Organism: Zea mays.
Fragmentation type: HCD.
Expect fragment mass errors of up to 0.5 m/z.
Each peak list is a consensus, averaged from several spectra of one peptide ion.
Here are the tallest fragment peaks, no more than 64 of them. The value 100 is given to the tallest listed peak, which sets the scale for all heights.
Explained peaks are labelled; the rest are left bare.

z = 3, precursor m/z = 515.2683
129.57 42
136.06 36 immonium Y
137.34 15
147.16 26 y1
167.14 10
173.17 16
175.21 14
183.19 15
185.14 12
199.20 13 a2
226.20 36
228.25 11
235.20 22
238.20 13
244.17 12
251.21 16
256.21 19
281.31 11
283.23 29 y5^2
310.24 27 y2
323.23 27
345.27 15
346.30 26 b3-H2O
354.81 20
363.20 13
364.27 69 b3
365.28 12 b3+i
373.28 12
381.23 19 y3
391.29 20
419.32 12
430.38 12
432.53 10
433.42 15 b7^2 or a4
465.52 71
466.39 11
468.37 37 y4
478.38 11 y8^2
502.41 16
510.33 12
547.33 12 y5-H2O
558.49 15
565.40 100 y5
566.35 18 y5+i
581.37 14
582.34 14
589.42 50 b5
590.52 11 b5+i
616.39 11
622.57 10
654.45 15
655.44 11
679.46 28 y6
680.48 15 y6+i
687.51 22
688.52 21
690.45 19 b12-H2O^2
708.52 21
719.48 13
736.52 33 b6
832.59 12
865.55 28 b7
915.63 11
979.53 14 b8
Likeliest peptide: LLHPQFENPSAYK
P(correct): 99%
Not ruled out: nothing close
PTMs: none | Chemical formula: C72H106N18O20 | Calculated mass: 1542.7831 Da | Bond coverage: 9 of 12 | Residues the ladder does not order: L1-H3, P4-Q5